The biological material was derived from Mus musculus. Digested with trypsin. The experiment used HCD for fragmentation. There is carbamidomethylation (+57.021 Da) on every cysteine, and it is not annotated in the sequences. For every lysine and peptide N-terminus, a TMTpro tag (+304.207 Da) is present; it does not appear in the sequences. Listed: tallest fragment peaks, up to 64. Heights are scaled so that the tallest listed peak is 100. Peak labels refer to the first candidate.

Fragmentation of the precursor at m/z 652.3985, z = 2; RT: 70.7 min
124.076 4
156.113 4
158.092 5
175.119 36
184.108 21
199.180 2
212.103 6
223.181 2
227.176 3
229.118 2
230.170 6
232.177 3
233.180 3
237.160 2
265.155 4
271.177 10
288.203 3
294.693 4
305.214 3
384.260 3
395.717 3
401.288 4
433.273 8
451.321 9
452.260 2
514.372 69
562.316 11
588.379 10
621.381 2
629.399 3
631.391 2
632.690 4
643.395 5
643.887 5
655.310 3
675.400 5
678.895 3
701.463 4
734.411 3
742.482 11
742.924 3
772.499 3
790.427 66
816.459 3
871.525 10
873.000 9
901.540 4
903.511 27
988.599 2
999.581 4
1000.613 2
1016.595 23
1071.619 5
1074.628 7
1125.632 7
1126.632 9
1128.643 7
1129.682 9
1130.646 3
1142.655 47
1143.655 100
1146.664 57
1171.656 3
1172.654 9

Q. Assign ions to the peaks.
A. 175.119 is y1 | 288.203 is y2 | 401.288 is y3 | 514.372 is y4 | 629.399 is y5 | 742.482 is y6 | 871.525 is y7 | 433.273 is b1 | 562.316 is b2 | 675.400 is b3 | 790.427 is b4 | 903.511 is b5 | 1016.595 is b6 | 1129.682 is b7 | 158.092 is y1-NH3 | 271.177 is y2-NH3 | 384.260 is y3-NH3 | 988.599 is a6 | 643.395 is parent-H2O^2+ | 643.887 is parent-NH3^2+ | 199.180 is int(LL-CO) | 227.176 is int(LL) | 229.118 is int(LD) | 305.214 is intact tag

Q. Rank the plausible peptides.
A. {"QELDLLLR": "95%"}

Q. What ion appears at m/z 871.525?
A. At m/z 871.525 the ion is y7, which denotes the last 7 residues (ELDLLLR), charge 1+.

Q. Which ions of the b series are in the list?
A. b1, b2, b3, b4, b5, b6 and b7.